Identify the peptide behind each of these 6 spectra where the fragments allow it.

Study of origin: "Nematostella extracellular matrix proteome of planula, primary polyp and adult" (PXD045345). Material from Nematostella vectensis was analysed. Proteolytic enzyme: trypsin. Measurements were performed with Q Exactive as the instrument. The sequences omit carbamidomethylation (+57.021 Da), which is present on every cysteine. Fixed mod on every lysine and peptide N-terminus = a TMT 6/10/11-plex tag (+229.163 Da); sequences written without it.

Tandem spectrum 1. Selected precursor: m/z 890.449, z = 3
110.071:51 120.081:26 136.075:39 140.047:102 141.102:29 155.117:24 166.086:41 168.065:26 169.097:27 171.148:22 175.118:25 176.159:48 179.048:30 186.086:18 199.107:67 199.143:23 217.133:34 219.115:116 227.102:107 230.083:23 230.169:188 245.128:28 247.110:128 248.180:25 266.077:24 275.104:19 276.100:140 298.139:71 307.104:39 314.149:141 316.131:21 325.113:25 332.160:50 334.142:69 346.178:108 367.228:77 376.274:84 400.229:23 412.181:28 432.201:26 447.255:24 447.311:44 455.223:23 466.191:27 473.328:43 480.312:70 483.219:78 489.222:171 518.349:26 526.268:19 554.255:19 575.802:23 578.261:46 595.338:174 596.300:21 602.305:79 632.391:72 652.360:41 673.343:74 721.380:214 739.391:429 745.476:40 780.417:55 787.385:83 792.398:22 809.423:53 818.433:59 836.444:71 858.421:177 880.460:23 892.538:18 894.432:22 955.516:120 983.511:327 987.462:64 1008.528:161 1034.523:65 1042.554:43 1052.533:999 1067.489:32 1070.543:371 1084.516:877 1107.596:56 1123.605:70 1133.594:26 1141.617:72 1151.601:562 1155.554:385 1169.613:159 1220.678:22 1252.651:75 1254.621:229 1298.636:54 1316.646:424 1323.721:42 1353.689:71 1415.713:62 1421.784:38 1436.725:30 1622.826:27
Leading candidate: HIDGSPFSVM[Oxidation]VVAPEANAIGRPC (prob. 0.99)
Calculated mass: 2668.3304 Da | Matched intensity: 85% | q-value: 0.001 | Protein match: Calponin-homology (CH) domain-containing protein (NEMVEDRAFT_v1g239614, A7RNL3) | Specificity: one end was not made by the enzyme | Order taken from the database: none
Matched peaks: 110.071 is immonium H; 120.081 is immonium F; 141.102 is internal AP-CO; 169.097 is internal AP; 171.148 is internal VV-CO; 179.048 is y1; 186.086 is internal AN; 199.107 is internal PE-CO; 199.143 is internal VV; 217.133 is internal PF-CO; 219.115 is internal VM[Oxidation]-CO; 227.102 is internal PE; 230.169 is whole tag; 245.128 is internal PF; 247.110 is internal VM[Oxidation]; 276.100 is y2; 298.139 is internal APE; 314.149 is internal SPF-H2O; 316.131 is internal SVM[Oxidation]-H2O; 332.160 is internal SPF; 334.142 is internal SVM[Oxidation]; 346.178 is internal VM[Oxidation]V; 367.228 is b1; 412.181 is internal PEAN; 432.201 is y3; 480.312 is b2; 483.219 is internal PEANA; 489.222 is y4; 578.261 is internal PFSVM[Oxidation]; 595.338 is b3; 596.300 is internal PEANAI; 602.305 is y5; 652.360 is b4; 673.343 is y6; 721.380 is b5-H2O; 739.391 is b5; 787.385 is y7; 818.433 is b6-H2O; 836.444 is b6; 858.421 is y8; 955.516 is a7; 983.511 is b7; 987.462 is y9; 1034.523 is b18 2+; 1042.554 is a8; 1052.533 is b8-H2O; 1067.489 is y10-NH3; 1070.543 is b8; 1084.516 is y10; 1141.617 is a9; 1151.601 is b9-H2O; 1155.554 is y11; 1169.613 is b9; 1252.651 is b10-CH4SO; 1254.621 is y12; 1298.636 is b10-H2O; 1316.646 is b10; 1353.689 is y13; 1415.713 is b11; 1436.725 is y14-CH4SO; 1622.826 is y16-CH4SO

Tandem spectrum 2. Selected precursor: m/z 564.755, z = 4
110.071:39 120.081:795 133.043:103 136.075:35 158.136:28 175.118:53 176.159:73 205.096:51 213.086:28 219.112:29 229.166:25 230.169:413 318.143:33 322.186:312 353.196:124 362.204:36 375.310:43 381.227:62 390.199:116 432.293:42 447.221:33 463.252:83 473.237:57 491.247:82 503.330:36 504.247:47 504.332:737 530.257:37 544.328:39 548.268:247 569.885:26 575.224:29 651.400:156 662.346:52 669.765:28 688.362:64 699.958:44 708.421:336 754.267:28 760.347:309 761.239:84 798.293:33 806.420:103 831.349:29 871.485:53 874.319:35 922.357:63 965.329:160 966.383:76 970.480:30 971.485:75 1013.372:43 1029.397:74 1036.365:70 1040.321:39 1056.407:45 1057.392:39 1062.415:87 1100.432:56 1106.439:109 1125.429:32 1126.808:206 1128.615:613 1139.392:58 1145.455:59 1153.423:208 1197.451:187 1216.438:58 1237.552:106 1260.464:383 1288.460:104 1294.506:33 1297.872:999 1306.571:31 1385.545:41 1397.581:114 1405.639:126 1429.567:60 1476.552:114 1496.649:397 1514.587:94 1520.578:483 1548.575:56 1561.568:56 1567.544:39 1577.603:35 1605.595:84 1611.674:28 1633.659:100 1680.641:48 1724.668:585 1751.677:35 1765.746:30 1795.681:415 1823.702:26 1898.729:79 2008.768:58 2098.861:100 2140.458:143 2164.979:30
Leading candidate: no reliable match

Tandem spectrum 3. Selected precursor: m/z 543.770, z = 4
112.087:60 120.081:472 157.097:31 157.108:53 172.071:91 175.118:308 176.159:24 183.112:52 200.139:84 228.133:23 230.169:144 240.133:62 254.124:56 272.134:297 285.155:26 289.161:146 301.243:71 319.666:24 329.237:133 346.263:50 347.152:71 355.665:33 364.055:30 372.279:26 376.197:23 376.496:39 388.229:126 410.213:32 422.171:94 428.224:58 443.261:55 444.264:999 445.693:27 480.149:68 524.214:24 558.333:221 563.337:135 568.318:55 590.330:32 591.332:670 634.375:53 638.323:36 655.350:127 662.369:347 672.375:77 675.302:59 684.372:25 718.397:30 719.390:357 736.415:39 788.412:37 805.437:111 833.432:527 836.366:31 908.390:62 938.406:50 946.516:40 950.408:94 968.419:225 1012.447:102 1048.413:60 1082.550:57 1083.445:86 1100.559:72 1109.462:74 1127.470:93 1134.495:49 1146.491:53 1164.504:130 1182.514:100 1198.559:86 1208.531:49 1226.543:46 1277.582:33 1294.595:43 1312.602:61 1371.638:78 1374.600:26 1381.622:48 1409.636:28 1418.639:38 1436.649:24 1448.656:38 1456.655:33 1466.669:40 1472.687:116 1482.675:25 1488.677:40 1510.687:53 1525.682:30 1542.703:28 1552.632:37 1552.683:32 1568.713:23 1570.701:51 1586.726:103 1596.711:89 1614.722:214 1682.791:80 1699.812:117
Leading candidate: VDFAGNIVDGGSTNLGVNR and a calcium ion in place of two protons (+37.947 Da), position not fixed by the fragments (prob. 0.90)
Matched peaks: 112.087 is immonium R-NH3; 120.081 is immonium F; 157.097 is internal GV; 157.108 is y1-H2O; 172.071 is internal GN; 175.118 is y1; 200.139 is internal NI-CO; 228.133 is internal NI; 230.169 is whole tag; 272.134 is y2-NH3; 285.155 is internal GNI; 289.161 is y2; 301.243 is a1; 329.237 is b1; 388.229 is y3; 428.224 is y4-NH3; 444.264 is b2; 558.333 is y5; 563.337 is a3; 591.332 is b3; 634.375 is a4; 655.350 is y6-NH3; 662.369 is b4; 672.375 is y6; 719.390 is b5; 805.437 is a6; 833.432 is b6; 946.516 is b7; 1109.462 is y11-H2O; 1127.470 is y11; 1198.559 is b9; 1208.531 is y12-H2O; 1226.543 is y12; 1294.595 is b11-H2O; 1312.602 is b11; 1381.622 is b12-H2O; 1436.649 is y14-NH3; 1482.675 is b13-H2O; 1510.687 is y15; 1586.726 is a14; 1596.711 is b14-H2O; 1614.722 is b14

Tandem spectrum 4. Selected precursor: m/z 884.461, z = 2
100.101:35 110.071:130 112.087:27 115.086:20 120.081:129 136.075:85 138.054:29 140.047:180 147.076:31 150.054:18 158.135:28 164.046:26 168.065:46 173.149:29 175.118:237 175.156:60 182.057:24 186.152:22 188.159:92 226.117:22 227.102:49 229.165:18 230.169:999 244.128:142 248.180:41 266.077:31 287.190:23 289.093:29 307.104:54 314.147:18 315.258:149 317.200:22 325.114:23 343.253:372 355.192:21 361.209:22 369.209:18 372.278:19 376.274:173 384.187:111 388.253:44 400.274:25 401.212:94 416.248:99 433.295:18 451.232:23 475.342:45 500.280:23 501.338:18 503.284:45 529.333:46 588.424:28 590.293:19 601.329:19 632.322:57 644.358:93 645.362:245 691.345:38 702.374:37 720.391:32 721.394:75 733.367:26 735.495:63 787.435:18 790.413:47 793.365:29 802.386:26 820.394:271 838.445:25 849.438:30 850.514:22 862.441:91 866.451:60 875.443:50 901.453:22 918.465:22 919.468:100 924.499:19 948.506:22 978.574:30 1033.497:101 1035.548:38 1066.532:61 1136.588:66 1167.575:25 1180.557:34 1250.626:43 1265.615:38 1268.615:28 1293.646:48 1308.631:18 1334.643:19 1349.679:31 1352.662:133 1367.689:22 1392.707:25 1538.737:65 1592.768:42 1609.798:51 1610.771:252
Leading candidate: WSETSVFTTVPER (prob. 0.99)
Calculated mass: 1766.9042 Da | Matched intensity: 43% | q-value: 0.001 | Protein match: Fibronectin type-III domain-containing protein (NEMVEDRAFT_v1g243939, A7SAC4) | Order taken from the database: P11-E12
Matched peaks: 112.087 is immonium R-NH3; 120.081 is immonium F; 175.118 is y1; 230.169 is whole tag; 384.187 is y3-NH3; 388.253 is a1; 401.212 is y3; 416.248 is b1; 500.280 is y4; 503.284 is b2; 601.329 is y5; 632.322 is b3; 702.374 is y6; 733.367 is b4; 802.386 is b5-H2O; 820.394 is b5; 849.438 is y7; 875.443 is precursor-H2O 2+; 901.453 is b6-H2O; 919.468 is b6; 948.506 is y8; 1035.548 is y9; 1066.532 is b7; 1136.588 is y10; 1167.575 is b8; 1250.626 is b9-H2O; 1265.615 is y11; 1268.615 is b9; 1334.643 is y12-H2O; 1349.679 is b10-H2O; 1352.662 is y12; 1367.689 is b10

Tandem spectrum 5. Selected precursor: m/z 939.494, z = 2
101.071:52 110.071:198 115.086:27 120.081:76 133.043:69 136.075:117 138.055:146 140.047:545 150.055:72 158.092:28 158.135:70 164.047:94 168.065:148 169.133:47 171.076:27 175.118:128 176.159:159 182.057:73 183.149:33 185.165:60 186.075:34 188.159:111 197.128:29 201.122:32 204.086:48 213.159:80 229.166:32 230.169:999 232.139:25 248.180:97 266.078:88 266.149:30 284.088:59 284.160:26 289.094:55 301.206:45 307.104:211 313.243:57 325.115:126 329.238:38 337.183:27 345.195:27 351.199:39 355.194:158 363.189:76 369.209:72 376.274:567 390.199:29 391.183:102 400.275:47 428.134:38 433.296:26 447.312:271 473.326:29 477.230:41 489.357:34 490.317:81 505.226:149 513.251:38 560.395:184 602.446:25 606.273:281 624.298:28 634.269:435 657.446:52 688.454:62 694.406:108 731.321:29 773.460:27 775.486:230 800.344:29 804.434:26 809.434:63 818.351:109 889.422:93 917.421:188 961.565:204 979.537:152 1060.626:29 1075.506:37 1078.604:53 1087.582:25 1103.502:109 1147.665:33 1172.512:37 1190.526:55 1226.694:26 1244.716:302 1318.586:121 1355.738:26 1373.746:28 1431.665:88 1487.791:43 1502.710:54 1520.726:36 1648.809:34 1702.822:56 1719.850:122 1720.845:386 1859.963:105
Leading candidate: CN[Deamidated]EPSVWSQLAK (prob. 0.99)
Calculated mass: 1876.9759 Da | Matched intensity: 48% | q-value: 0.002 | Protein match: Clathrin heavy chain (NEMVEDRAFT_v1g163153, A7RVC0) | Order taken from the database: none
Matched peaks: 101.071 is immonium Q; 133.043 is immonium C(cam); 230.169 is whole tag; 266.149 is internal PSV-H2O; 284.160 is internal PSV; 376.274 is y1; 390.199 is b1; 447.312 is y2; 477.230 is a2; 505.226 is b2; 560.395 is y3; 606.273 is a3; 634.269 is b3; 688.454 is y4; 731.321 is b4; 775.486 is y5; 800.344 is b5-H2O; 818.351 is b5; 889.422 is a6; 917.421 is b6; 961.565 is y6; 1060.626 is y7; 1075.506 is a7; 1103.502 is b7; 1147.665 is y8; 1172.512 is b8-H2O; 1190.526 is b8; 1244.716 is y9; 1318.586 is b9; 1355.738 is y10-H2O; 1431.665 is b10; 1502.710 is b11

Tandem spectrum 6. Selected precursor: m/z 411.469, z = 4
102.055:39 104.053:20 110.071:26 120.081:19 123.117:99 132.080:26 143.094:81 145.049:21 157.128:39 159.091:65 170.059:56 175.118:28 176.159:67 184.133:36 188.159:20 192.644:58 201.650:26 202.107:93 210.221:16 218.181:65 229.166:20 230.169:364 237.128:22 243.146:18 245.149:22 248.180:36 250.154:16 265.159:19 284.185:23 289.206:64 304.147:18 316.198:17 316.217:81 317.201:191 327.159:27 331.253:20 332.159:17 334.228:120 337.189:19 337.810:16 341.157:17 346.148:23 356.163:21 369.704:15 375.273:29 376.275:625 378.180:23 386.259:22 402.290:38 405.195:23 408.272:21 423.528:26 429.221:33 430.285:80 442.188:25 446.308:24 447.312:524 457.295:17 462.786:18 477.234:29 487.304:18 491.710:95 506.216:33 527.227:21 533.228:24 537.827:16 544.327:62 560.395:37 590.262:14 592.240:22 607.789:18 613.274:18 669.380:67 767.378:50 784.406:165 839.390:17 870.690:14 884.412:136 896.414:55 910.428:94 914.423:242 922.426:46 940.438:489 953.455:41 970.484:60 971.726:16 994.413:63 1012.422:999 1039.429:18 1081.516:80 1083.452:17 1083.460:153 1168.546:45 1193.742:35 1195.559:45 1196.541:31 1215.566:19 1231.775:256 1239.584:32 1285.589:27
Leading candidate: SINEWDALAK + a calcium ion in place of two protons (+37.947 Da) (site open) (prob. 0.90)
Protein match: AMP deaminase (NEMVEDRAFT_v1g188407, A7SD62)
Matched peaks: 102.055 is immonium E; 159.091 is immonium W; 230.169 is whole tag; 289.206 is a1; 304.147 is y8 4+; 316.217 is y4 2+; 317.201 is b1; 376.275 is y1; 402.290 is a2; 430.285 is b2; 447.312 is y2; 477.234 is y6-NH3 2+; 544.327 is b3; 560.395 is y3; 767.378 is y5-NH3; 784.406 is y5; 953.455 is y6-NH3; 970.484 is y6; 994.413 is b6-H2O; 1012.422 is b6; 1081.516 is y7-H2O; 1083.460 is b7; 1168.546 is a8; 1195.559 is y8-H2O; 1196.541 is b8